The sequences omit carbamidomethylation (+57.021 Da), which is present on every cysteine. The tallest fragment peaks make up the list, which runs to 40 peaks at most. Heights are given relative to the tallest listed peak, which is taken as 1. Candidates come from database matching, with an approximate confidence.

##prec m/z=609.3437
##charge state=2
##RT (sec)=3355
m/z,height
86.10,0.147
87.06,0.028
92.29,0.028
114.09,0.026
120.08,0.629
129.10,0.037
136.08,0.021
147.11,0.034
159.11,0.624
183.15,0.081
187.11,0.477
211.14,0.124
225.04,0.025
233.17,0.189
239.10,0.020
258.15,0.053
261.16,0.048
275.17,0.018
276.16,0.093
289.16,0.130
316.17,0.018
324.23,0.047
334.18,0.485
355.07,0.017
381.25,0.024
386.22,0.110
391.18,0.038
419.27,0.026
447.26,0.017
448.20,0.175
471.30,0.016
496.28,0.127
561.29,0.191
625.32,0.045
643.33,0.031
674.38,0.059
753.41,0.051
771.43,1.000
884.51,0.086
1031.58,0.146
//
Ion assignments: 86.10 is Imm-L/I | 120.08 is Imm-F | 129.10 is y1-H2O | 147.11 is y1 | 159.11 is a2 | 183.15 is IP-CO internal | 187.11 is b2 | 211.14 is IP internal | 233.17 is FI-CO internal | 258.15 is y2-H2O | 261.16 is FI internal | 276.16 is y2 | 316.17 is b3-H2O | 324.23 is IPL internal | 334.18 is b3 | 381.25 is PLIG internal | 386.22 is y7²⁺ | 391.18 is y3 | 419.27 is a4 | 447.26 is b4 | 448.20 is y4 | 471.30 is FIPL internal | 496.28 is PLIGD internal | 561.29 is y5 | 625.32 is PLIGDE internal | 674.38 is y6 | 753.41 is y7-H2O | 771.43 is y7 | 884.51 is y8 | 1031.58 is y9
Sequence: SVFIPLIGDEK
Assignment confidence: almost certain, 99%
Other candidates: none in contention
Formula: C57H92N12O17 | Theoretical neutral mass: 1216.6703 Da | Error: +2.1 ppm | Bond coverage: 9 of 10 | Precursor neutral mass: 1216.673 Da | Order not shown by the fragments: S1-V2

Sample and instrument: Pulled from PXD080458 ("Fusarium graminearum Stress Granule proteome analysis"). organism=Fusarium graminearum. The sample: extract: stress granule-enriched fraction. The protease here was trypsin. Recorded on Q Exactive.